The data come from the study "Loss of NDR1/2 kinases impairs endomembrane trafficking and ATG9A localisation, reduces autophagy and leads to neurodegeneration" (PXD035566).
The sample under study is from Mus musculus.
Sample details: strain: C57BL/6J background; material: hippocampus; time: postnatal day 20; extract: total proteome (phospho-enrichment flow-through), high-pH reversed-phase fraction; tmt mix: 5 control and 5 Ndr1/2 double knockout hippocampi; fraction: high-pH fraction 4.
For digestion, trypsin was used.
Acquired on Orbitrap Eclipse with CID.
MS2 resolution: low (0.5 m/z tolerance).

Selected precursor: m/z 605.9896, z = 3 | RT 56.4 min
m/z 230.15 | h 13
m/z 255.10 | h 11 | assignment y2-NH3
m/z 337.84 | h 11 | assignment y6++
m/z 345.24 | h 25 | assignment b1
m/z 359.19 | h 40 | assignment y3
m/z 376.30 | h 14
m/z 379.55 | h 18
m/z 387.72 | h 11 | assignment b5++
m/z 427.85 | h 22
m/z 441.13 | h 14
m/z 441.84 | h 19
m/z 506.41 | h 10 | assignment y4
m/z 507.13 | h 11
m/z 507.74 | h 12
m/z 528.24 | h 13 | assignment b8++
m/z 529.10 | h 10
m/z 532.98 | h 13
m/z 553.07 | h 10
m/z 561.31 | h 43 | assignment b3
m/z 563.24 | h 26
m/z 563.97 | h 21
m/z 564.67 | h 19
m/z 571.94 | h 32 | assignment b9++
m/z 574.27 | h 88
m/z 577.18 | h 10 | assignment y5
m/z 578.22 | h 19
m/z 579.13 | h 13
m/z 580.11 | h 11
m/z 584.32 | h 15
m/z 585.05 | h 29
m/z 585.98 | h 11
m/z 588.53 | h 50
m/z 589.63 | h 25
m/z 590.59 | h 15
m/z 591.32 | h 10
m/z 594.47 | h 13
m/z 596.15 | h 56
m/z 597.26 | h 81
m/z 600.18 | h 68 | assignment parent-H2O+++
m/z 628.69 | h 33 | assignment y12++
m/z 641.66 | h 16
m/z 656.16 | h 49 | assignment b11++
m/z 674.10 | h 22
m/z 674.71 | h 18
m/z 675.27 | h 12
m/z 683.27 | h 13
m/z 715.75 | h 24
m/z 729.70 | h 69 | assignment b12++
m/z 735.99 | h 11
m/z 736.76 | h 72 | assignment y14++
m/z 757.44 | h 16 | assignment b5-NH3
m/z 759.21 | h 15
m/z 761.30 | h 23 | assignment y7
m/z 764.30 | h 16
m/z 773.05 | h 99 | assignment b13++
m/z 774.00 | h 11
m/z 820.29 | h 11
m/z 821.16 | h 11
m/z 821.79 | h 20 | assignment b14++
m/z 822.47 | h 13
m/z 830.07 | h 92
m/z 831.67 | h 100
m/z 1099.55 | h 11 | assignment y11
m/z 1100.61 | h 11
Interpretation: (tmt)-DSERGPLASPAFSPR - 0.99
Molecular formula: C76[13C]4H127N22[15N]O25 | Mass error: -0.5 ppm | Intensity explained: 39% | From protein: SH3 and multiple ankyrin repeat domains protein 3 (Shank3, Q4ACU6) | Protein positions: 1151-1165 | Neutral mass: 1814.947 Da | Stretches of unproven order: S2-E3, P6-A8